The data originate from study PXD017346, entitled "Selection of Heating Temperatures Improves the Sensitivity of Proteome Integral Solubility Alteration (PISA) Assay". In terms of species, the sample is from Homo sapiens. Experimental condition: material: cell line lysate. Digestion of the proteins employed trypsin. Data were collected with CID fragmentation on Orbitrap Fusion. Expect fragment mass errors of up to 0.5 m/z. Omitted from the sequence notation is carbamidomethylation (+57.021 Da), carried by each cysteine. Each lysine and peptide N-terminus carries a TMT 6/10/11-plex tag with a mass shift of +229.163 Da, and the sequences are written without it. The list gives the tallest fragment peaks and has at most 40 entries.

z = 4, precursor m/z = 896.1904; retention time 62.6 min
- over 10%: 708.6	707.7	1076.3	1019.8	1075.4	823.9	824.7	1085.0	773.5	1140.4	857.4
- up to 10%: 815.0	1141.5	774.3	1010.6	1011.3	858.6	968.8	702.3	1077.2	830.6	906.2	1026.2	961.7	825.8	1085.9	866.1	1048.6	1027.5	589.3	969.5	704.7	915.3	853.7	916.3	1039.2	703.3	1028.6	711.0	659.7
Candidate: DPFLCYDPYSGDIYTMPSPLTSFAHTK
Confidence in the match: highly likely, 90%
Also possible: n/a
Chemical formula: C159[13C]8H243N33[15N]2O48S2; Calculated mass: 3580.7300 Da; Precursor error: +0.7 ppm; Intensity explained: 38%; Bonds covered: 7 of 26; Source protein: Kelch repeat and BTB domain-containing protein 7 (KBTBD7, Q8WVZ9)
Ions assigned: 589.3 (b3); 702.3 (b4); 703.3 (b4 13C); 707.7 (y11(2+)); 773.5 (y12(2+)); 815.0 (y20(3+) or y13-H2O(2+)); 823.9 (y13(2+)); 1019.8 (y16(2+)); 1075.4 (b16-H2O(2+)); 1085.0 (b16(2+)); 1140.4 (b7); 1141.5 (b7 13C)